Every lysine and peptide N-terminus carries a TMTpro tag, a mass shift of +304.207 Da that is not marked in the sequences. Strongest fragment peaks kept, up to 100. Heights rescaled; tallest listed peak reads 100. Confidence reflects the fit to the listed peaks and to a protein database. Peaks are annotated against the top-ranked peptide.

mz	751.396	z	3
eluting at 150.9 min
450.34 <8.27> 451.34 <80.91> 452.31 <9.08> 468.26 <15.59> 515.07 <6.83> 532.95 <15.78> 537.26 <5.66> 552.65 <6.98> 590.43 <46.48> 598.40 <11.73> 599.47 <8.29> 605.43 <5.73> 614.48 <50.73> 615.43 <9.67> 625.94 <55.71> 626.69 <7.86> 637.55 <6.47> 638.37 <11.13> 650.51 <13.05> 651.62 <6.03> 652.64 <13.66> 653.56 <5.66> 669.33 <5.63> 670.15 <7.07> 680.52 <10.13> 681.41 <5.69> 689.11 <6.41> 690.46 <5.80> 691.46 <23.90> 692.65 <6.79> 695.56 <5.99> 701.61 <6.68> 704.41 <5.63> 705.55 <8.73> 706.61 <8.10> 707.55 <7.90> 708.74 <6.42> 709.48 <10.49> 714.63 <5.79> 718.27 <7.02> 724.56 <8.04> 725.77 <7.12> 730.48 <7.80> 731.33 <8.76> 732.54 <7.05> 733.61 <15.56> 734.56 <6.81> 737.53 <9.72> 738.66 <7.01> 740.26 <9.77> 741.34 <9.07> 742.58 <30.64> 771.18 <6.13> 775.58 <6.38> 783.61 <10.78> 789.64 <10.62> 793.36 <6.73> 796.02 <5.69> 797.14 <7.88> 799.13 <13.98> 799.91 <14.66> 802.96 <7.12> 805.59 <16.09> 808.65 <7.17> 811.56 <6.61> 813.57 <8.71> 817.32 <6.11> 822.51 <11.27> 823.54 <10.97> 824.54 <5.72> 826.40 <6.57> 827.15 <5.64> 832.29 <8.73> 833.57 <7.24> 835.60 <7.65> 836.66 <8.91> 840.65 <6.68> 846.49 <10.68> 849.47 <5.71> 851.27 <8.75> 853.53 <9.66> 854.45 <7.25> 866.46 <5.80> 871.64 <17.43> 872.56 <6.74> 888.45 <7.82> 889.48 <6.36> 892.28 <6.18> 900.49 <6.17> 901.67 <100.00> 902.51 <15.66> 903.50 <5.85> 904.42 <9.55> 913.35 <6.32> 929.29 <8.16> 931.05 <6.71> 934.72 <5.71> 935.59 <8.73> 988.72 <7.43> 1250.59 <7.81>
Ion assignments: 451.34: y1 +K, 614.48: y2 +Y, 742.58: y3 +Q, 871.64: y4 +E, 680.52: b3 +DFL, 822.51: b5 +AA, 935.59: b6 +L, 532.95: b7++ +E, 590.43: b8++ +D, 1250.59: b9 +A, 625.94: b9++, 691.46: b10++ +M, 901.67: b13++ +EQY, 724.56: y3-H2O, 853.53: y4-H2O, 452.31: y1 isotope, 615.43: y2 isotope, 681.41: b3 isotope, 872.56: y4 isotope
Putative peptide: DFLAALEDAMEQYK
Probability correct: 0.99
Other possibilities: none close
Bonds covered: 10 of 13
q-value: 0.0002
Source protein: Kinesin-like protein KIF7 (KIF7, Q2M1P5)
Observed mass: 2251.166 Da
Stretches of unproven order: D1-L3

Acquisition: The sample under study is from Homo sapiens. Experimental condition: strain: HEK293T; material: cultured cells; extract: AHA-labelled newly synthesized proteins, streptavidin enrichment. Digestion enzyme: trypsin. Data were collected with CID fragmentation on Orbitrap Fusion Lumos. MS2 resolution: low (0.5 m/z tolerance).